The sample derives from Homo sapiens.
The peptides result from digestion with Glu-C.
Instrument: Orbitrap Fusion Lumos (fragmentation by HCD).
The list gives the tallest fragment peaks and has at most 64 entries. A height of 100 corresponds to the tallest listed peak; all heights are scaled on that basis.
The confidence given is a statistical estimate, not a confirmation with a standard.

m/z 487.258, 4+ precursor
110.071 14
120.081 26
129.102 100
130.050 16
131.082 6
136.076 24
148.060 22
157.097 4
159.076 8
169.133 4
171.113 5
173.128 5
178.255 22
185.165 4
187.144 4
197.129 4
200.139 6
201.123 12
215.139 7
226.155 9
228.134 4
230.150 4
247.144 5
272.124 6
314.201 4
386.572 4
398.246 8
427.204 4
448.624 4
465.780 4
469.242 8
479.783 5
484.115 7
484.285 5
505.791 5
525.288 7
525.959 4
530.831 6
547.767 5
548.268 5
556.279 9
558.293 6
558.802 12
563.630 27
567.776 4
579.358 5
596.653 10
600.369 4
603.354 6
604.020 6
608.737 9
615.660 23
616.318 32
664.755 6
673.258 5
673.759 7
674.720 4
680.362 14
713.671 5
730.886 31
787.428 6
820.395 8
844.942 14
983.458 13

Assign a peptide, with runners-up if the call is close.
TGVDLTKDNMALQRVRE
Assignment confidence: secure
Other contenders: none in contention

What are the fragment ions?
- 616.318: y10++
- 730.886: y12++
- 563.630: y14+++
- 615.660: y16+++
- 148.060: y1
- 130.050: y1-H2O
- 680.362: y11++
- 844.942: y14++
- 558.802: y9++
- 596.653: y15+++
- 159.076: b2
- 525.288: y13+++
- 272.124: int. GVD
- 131.082: a2
- 787.428: y13++
- 230.150: a3

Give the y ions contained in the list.
y1, y9, y10, y11, y12, y13, y14, y15 and y16.

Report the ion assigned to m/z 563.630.
The m/z 563.630 peak is y14+++, meaning the last 14 residues (DLTKDNMALQRVRE), charge 3+.